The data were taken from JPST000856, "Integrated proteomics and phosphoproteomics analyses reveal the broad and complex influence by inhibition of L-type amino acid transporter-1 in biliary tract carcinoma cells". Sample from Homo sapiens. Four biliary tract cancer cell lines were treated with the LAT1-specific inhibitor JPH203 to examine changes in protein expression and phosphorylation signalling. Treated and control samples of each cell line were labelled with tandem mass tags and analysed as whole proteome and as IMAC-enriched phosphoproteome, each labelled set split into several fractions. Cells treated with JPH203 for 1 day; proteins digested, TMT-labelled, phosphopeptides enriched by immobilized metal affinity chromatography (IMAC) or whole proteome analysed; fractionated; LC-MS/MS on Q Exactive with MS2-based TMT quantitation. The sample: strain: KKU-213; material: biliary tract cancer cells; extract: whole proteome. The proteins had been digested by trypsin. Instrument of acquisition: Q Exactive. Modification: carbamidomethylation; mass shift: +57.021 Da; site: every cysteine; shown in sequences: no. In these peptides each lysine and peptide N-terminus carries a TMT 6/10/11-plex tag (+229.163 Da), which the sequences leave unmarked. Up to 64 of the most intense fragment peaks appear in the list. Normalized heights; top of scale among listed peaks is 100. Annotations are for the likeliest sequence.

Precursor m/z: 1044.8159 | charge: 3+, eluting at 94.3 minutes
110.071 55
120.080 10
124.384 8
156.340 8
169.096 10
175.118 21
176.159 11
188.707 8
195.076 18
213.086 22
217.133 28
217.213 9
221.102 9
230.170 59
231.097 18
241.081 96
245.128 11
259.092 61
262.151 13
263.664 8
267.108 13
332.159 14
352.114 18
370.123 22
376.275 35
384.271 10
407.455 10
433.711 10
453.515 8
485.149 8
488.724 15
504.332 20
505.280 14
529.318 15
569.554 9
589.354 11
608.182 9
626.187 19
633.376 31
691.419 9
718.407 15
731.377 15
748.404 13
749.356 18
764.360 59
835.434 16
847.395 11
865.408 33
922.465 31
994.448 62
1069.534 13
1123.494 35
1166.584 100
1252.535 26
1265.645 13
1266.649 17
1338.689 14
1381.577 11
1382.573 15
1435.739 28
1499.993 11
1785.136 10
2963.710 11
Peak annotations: 376.275 is y1 +K | 504.332 is y2 +Q | 633.376 is y3 +E | 748.404 is y4 +D | 835.434 is y5 +S | 922.465 is y6 +S | 1069.534 is y7 +F | 1166.584 is y8 +P | 1265.645 is y9 +V | 505.280 is b3 +SST | 764.360 is b6 +SGD | 865.408 is b7 +T | 994.448 is b8 +E | 1123.494 is b9 +E | 1252.535 is b10 +E | 1381.577 is b11 +E | 731.377 is y4-NH3 | 847.395 is b7-H2O | 213.086 is internal TE-H2O | 217.133 is internal PF-CO | 231.097 is internal TE | 241.081 is internal EE-H2O | 245.128 is internal PF | 259.092 is internal EE | 332.159 is internal PFS | 120.080 is immonium F | 230.170 is tag ion | 1266.649 is y9 M+1 | 1382.573 is b11 M+1
Best match: SSTSGDTEEEEEEEVVPFSSDEQK
Confidence in the match: high, 99%
Formula: C124[13C]8H204N28[15N]2O57
Precursor error: +2.0 ppm
Share of listed intensity explained: 65%
Backbone bonds with an ion: 16 of 23
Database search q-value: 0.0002
Protein's organism: Homo sapiens